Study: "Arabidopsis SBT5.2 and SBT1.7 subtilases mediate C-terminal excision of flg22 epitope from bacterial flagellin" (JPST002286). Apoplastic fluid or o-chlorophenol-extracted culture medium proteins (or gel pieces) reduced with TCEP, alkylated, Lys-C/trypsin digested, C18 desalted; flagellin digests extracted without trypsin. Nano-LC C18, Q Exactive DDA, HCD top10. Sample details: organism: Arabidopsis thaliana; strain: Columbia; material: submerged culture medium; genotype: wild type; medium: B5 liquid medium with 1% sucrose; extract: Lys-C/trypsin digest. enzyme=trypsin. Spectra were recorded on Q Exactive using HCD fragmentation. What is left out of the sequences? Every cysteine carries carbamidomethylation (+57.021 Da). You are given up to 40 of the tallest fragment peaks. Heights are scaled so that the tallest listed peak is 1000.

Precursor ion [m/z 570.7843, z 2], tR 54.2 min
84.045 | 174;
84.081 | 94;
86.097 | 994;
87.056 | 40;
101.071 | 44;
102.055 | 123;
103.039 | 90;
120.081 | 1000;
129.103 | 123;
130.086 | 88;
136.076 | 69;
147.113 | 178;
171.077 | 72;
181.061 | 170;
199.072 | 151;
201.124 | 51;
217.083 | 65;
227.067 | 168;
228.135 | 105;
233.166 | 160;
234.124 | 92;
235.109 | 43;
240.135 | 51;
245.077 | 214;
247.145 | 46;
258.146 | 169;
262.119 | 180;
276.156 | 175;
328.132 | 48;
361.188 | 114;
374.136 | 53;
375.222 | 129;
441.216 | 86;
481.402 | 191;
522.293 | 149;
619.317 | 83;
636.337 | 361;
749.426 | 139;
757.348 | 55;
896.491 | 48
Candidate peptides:
* EDFINFVEK (confidence 0.99)
Modifications: none; Elemental formula: C53H77N11O17; Calculated monoisotopic mass: 1139.5499 Da; Precursor error: +3.6 ppm; Share of listed intensity explained: 80%; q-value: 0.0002; Measured neutral mass: 1139.554 Da
Fragment ions: 147.113 y1, 276.156 y2, 375.222 y3, 522.293 y4, 636.337 y5, 749.426 y6, 896.491 y7, 245.077 b2, 129.103 y1-H2O, 130.086 y1-NH3, 258.146 y2-H2O, 619.317 y5-NH3, 227.067 b2-H2O, 374.136 b3-H2O, 102.055 a1, 217.083 a2, 228.135 internal IN, 234.124 internal NF-CO, 247.145 internal FV, 262.119 internal NF, 361.188 internal NFV, 84.045 E-H2O immonium, 84.081 K-NH3 immonium, 86.097 L/I immonium, 87.056 N immonium, 120.081 F immonium